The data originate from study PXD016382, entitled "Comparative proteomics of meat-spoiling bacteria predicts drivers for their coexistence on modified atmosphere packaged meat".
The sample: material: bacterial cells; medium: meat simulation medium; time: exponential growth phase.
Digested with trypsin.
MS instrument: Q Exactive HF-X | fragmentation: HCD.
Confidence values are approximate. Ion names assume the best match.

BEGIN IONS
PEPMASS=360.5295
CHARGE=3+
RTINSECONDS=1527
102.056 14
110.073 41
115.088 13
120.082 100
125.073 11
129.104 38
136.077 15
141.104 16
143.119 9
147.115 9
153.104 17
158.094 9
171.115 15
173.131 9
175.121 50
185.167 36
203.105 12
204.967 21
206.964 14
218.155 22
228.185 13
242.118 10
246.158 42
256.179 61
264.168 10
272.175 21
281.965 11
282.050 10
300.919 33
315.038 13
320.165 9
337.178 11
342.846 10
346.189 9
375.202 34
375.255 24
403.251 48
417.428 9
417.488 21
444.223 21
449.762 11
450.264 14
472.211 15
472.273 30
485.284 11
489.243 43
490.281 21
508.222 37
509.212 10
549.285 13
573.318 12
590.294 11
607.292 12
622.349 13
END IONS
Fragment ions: imm(E) (102.056), imm(F) (120.082), y1-NH3 (158.094), y1 (175.121), a2 (228.185), y2 (246.158), b2 (256.179), y3 (375.202), a3 (375.255), b3 (403.251), b8-H2O(2+) (444.223), b4-H2O (472.273), y4 (489.243), b4 (490.281), b5-H2O (573.318), y5 (590.294)
Possible peptides:
1. RVFSTNEAR | 99%
Molecular formula: C45H74N16O15; Monoisotopic mass: 1078.5520 Da; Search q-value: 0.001; Observed mass: 1078.567 Da; Residues the ladder does not order: R1-V2